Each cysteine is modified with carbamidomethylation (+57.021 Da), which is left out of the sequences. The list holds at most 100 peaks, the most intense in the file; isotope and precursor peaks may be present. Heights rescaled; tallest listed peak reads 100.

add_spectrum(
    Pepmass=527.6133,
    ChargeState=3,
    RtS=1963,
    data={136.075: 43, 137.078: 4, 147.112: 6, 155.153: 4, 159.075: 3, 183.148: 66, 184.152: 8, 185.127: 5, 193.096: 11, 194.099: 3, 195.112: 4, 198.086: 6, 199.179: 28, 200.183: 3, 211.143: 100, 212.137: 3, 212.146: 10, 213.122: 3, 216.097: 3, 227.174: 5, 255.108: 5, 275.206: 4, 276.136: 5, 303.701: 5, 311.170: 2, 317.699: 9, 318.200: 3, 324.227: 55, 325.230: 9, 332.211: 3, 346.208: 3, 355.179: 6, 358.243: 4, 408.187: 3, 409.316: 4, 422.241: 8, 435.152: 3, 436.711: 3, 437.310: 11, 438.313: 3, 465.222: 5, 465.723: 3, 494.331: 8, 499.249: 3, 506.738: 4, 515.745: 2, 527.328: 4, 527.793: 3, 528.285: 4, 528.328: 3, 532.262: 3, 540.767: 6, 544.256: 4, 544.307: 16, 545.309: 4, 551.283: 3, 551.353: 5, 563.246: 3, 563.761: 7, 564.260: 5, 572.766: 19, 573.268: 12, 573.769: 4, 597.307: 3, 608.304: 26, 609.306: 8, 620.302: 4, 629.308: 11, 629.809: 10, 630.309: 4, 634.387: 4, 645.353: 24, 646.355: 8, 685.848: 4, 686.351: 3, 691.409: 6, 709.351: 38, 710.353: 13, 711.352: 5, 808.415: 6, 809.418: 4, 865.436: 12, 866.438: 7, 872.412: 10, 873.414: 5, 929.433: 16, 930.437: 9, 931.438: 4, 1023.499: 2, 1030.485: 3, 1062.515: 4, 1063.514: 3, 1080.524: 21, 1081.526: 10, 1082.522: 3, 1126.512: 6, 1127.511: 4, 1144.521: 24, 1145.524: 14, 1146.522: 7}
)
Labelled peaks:
136.075 imm(Y)
137.078 imm(Y) 13C
147.112 y1
159.075 int(GT)
183.148 a2
184.152 a2 13C
185.127 int(AL)
198.086 int(GGT-H2O)
199.179 int(LI-CO)
200.183 int(LI-CO) 13C
211.143 b2
212.146 b2 13C
216.097 int(GGT)
227.174 int(LI)
275.206 y2
276.136 int(M(+15.99)K)
324.227 b3
325.230 b3 13C
355.179 y6 2+
358.243 y3-CH4SO
409.316 a4
422.241 y3
435.152 int(TGEM(+15.99))
436.711 y7 2+
437.310 b4
438.313 b4 13C
465.222 y8 2+
465.723 y8 2+ 13C
494.331 b5
506.738 y9-H2O 2+
515.745 y9 2+
540.767 y11-CH4SO 2+
544.256 y10 2+
544.307 y5-CH4SO
545.309 y5-CH4SO 13C
551.283 y4
551.353 b6
563.761 y11-H2O 2+
564.260 y11-H2O 2+ 13C
572.766 y11 2+
573.268 y11 2+ 13C
573.769 y11 2+ 13C2
597.307 y12-CH4SO 2+
608.304 y5
609.306 y5 13C
620.302 y12-H2O 2+
629.308 y12 2+
629.809 y12 2+ 13C
630.309 y12 2+ 13C2
634.387 b7-H2O
645.353 y6-CH4SO
646.355 y6-CH4SO 13C
685.848 y13 2+
686.351 y13 2+ 13C
691.409 b8-H2O
709.351 y6
710.353 y6 13C
711.352 y6 13C2
808.415 y7-CH4SO
809.418 y7-CH4SO 13C
865.436 y8-CH4SO
866.438 y8-CH4SO 13C
872.412 y7
873.414 y7 13C
929.433 y8
930.437 y8 13C
931.438 y8 13C2
1023.499 y10-CH4SO
1030.485 y9
1080.524 y11-CH4SO
1081.526 y11-CH4SO 13C
1082.522 y11-CH4SO 13C2
1126.512 y11-H2O
1127.511 y11-H2O 13C
1144.521 y11
1145.524 y11 13C
1146.522 y11 13C2
Interpretation: (+26.02)-IALIGGTGYTGEM(+15.99)KK, good
Theoretical neutral mass: 1579.8280 Da
Error: -6.3 ppm
Intensity explained: 90%
Cleavages seen: 13 of 14
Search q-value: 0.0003
Protein: Phosphoenolpyruvate carboxykinase (ATP) (pckA, A5FK68)
Location: 187-201
Organism: Flavobacterium johnsoniae
Measured neutral mass: 1579.818 Da
Residues whose order the peaks leave open: I1-A2

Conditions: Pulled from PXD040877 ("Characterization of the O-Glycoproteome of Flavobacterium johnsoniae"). Organism(s): Flavobacterium johnsoniae UW101. Enzyme: trypsin. Source instrument: Orbitrap Fusion Lumos.